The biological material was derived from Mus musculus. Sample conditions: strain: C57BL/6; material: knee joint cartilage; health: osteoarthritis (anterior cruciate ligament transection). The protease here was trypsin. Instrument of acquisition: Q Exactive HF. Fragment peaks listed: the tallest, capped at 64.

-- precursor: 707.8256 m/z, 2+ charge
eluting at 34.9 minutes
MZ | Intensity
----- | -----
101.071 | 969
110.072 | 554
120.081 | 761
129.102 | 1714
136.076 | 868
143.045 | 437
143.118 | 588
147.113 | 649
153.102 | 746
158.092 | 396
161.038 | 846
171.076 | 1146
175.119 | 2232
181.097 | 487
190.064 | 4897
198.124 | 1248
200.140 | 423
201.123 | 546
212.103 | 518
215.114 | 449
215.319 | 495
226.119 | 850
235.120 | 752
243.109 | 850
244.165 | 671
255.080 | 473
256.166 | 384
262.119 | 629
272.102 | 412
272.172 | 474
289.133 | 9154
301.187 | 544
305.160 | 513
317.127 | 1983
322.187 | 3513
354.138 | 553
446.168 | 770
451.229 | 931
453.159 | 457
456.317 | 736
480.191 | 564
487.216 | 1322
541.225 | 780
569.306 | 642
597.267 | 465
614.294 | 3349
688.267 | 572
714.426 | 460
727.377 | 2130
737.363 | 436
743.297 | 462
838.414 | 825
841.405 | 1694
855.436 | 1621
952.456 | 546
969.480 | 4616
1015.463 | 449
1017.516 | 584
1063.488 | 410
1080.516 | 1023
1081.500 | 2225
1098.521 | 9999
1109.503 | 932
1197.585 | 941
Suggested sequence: [+57.0215]-C[+57.0215]VENQIYEFR [0.75] / something else [0.25]
Identified fragments:
m/z 175.119: y1
m/z 322.187: y2
m/z 451.229: y3
m/z 614.294: y4
m/z 727.377: y5
m/z 855.436: y6
m/z 969.480: y7
m/z 1098.521: y8
m/z 1197.585: y9
m/z 317.127: b2
m/z 446.168: b3
m/z 688.267: b5
m/z 158.092: y1-NH3
m/z 305.160: y2-NH3
m/z 597.267: y4-NH3
m/z 838.414: y6-NH3
m/z 952.456: y7-NH3
m/z 1080.516: y8-H2O
m/z 1081.500: y8-NH3
m/z 190.064: a1
m/z 289.133: a2
m/z 215.114: internal-NQ-CO
m/z 243.109: internal-NQ
m/z 101.071: Q immonium
m/z 120.081: F immonium
m/z 136.076: Y immonium